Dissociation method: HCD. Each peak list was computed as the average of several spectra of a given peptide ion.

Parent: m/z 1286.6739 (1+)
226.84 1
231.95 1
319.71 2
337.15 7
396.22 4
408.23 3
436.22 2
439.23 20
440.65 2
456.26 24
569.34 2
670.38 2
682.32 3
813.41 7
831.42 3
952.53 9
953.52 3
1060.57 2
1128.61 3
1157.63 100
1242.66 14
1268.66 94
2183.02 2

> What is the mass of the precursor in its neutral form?
1285.667 Da, calculated as (m/z − 1.00728) × 1.

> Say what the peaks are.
{"456.26": "y4", "569.34": "y5", "670.38": "y6", "1060.57": "y9", "1157.63": "y10", "831.42": "b7", "813.41": "b7-H2O", "1268.66": "p-H2O"}

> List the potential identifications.
EPQVYTLPPSR, very strong, 99%

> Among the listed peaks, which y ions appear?
y4, y5, y6, y9 and y10.

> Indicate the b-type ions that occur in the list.
b7.